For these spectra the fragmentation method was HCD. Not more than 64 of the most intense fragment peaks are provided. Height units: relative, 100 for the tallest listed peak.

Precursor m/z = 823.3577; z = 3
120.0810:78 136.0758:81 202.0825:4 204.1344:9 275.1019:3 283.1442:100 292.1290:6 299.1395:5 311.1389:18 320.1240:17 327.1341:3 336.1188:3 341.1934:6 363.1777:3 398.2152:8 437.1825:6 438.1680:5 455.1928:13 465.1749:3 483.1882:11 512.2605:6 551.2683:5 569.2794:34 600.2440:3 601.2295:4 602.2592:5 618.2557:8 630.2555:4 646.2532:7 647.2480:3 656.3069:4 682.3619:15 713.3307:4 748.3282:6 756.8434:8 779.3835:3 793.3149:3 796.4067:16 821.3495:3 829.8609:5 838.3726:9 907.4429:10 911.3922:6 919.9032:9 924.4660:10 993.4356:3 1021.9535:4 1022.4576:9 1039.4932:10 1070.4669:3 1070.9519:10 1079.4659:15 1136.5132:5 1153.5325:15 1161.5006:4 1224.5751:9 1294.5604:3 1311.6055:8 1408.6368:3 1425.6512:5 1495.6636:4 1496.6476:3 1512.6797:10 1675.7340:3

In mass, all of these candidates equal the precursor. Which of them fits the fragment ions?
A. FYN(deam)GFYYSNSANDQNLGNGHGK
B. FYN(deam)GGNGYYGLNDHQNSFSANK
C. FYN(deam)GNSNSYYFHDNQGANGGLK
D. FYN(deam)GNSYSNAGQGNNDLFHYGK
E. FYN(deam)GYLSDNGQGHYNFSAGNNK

Choose A, FYN(deam)GFYYSNSANDQNLGNGHGK.

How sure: 99%
Peak labels:
- y2, 204.13
- y3, 341.19
- y4, 398.22
- y5, 512.26
- y6, 569.28
- y7, 682.36
- y8, 796.41
- y9, 924.47
- y10, 1039.49
- y11, 1153.53
- y12, 1224.58
- y13, 1311.61
- y13^2, 656.31
- y14, 1425.65
- y14^2, 713.33
- y15, 1512.68
- y15^2, 756.84
- y16, 1675.73
- y16^2, 838.37
- y17^2, 919.90
- y18^2, 993.44
- y19^2, 1021.95
- y20^2, 1079.47
- b2, 311.14
- b4, 483.19
- b5, 630.26
- b6, 793.31
- y8-NH3, 779.38
- y9-NH3, 907.44
- y10-NH3, 1022.46
- y11-NH3, 1136.51
- y15-NH3, 1495.66
- y15-NH3^2, 748.33
- y16-NH3^2, 829.86
- y17-NH3^2, 911.39
- y20-H2O^2, 1070.47
- y20-NH3^2, 1070.95
- b4-H2O, 465.17
- a2, 283.14
- a4, 455.19
- a5, 602.26
- internal SN, 202.08
- internal YY-CO, 299.14
- internal N(deam)GF, 320.12
- internal YY, 327.13
- internal YN(deam)G, 336.12
- imm F, 120.08
- imm Y, 136.08